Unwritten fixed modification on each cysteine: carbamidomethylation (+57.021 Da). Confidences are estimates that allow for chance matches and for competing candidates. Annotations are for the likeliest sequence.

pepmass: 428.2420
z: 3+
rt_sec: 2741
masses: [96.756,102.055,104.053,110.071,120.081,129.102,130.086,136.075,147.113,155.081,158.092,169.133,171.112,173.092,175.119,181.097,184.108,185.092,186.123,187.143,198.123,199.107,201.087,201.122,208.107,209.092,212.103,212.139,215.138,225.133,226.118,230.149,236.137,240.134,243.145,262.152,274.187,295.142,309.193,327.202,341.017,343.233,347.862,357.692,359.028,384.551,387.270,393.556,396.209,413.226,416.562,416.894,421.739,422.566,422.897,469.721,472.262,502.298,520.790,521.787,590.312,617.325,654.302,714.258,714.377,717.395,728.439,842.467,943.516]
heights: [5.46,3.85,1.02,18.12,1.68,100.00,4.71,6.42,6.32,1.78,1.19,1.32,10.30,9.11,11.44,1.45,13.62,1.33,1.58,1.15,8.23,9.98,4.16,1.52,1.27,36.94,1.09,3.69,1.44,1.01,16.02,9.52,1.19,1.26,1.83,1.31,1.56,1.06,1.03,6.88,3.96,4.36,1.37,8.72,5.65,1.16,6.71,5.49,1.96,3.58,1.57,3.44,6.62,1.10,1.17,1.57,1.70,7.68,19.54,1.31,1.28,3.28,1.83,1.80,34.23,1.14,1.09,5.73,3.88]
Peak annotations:
- 714.377: y6
- 520.790: y9(2+)
- 226.118: b2-17
- 175.119: y1
- 357.692: y6(2+)
- 502.298: y4
- 327.202: internal-KPT
- 387.270: y3
- 421.739: y7(2+)
- 842.467: y7
- 943.516: y8
- 413.226: y7-17(2+)
- 617.325: y5
- 243.145: b2
- 472.262: y8(2+)
- 274.187: y2
- 158.092: y1-17
- 422.897: prec-17(3+) M+1
- 422.566: prec-17(3+)
- 309.193: internal-KPT-18
- 225.133: b2-18
Plausible peptides:
* NKPTKPDDLVR (very strong)
PTMs: none | Monoisotopic mass: 1281.7041 Da | Precursor error: +0.1 ppm | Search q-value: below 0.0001 | Protein: Signal recognition particle subunit SRP68 (TRIADDRAFT_52953, B3RMW7) | Measured neutral mass: 1281.704 Da | Stretches of unproven order: N1-K2

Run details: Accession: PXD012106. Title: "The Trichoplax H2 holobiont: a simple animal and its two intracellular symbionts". The specimen is from Trichoplax sp. H2. Conditions of this sample: material: whole animals. Enzyme used for proteolysis: trypsin. Fragmentation was carried out by HCD, with Q Exactive as the instrument.